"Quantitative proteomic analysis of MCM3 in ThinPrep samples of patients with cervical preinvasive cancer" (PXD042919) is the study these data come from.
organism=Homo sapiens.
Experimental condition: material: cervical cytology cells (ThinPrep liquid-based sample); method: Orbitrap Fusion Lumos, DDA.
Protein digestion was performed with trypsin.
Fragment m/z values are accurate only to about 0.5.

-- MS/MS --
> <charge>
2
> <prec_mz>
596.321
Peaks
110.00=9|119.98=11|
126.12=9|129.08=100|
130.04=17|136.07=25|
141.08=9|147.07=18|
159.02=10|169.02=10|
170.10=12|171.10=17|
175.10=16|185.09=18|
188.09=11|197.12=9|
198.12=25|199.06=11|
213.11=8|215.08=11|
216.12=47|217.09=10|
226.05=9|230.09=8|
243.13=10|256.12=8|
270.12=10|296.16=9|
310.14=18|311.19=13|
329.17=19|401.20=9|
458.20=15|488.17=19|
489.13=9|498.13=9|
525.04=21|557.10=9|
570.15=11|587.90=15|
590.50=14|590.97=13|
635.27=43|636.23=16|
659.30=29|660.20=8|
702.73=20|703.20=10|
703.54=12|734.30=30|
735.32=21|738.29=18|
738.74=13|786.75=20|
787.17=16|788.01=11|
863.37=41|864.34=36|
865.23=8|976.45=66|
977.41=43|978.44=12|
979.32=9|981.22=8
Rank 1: SKLEVFSPER
Match confidence: 0.99
Chemical formula: C53H86N14O17; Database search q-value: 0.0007; Protein's organism: Homo sapiens; Measured neutral mass: 1190.627 Da; Order not shown by the fragments: S1-K2, P8-E9
Fragment matches: 119.98 Imm-F, 175.10 y1, 188.09 a2, 198.12 b2-18, 216.12 b2, 329.17 b3, 401.20 y3, 458.20 b4, 488.17 y4, 635.27 y5, 636.23 y5 iso1, 734.30 y6, 863.37 y7, 976.45 y8, 977.41 y8 iso1